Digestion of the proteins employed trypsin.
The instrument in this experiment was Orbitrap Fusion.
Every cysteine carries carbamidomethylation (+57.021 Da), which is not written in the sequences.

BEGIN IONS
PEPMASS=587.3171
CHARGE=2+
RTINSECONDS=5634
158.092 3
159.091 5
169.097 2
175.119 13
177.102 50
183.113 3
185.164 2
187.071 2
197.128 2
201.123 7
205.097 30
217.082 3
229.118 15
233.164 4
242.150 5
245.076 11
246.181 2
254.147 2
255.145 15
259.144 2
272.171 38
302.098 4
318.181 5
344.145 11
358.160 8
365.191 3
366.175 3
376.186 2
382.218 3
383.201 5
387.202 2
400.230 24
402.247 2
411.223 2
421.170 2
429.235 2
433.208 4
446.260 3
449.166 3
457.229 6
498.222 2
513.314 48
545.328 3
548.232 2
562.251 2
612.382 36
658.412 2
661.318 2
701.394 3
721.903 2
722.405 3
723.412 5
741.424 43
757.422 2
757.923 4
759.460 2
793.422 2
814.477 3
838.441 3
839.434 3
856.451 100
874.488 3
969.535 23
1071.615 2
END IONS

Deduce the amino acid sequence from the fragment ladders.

The uncharged mass of the precursor at m/z 587.3171 (2+) is 1172.620 Da.

y series, read from the C-terminus, starting from water plus a proton (19.018):
y1 175.119: +156.101 = R
y2 272.171: +97.052 = P
y3 400.230: +128.059 = Q
y4 513.314: +113.084 = L/I
y5 612.382: +99.068 = V
y6 741.424: +129.042 = E
y7 856.451: +115.027 = D
y8 969.535: +113.084 = L/I
The whole peptide (MH+) lies 204.09 above the last y ion, matching perhaps F + G (order unknown)

Here is the b series, read from the N-terminus and starting from a proton (1.007):
b2 205.097: +204.090 = perhaps F + G (order unknown)
b3 318.181: +113.084 = L/I
b4 433.208: +115.027 = D
b5 562.251: +129.043 = E
b6 661.318: +99.067 = V

Partial sequence: <gap 204.090>LDEVLQPR. Each L may be isoleucine.

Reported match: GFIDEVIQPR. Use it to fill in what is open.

204.090: GF, 204.090 by calculation
The peptide's calculated mass is 1172.619 Da.

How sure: 99%
Explained peaks: y1 = 175.12 | y2 = 272.17 | y3 = 400.23 | y4 = 513.31 | y5 = 612.38 | y6 = 741.42 | y7 = 856.45 | y8 = 969.54 | b2 = 205.10 | b3 = 318.18 | b4 = 433.21 | b5 = 562.25 | b6 = 661.32 | y1-NH3 = 158.09 | y2-NH3 = 255.15 | y3-H2O = 382.22 | y3-NH3 = 383.20 | y6-H2O = 723.41 | y7-H2O = 838.44 | a2 = 177.10 | internal-ID-CO = 201.12 | internal-DE-CO = 217.08 | internal-ID = 229.12 | internal-IQ = 242.15 | internal-DE = 245.08 | internal-DEV = 344.15 | internal-IDE = 358.16 | internal-FID = 376.19 | internal-IDEV = 457.23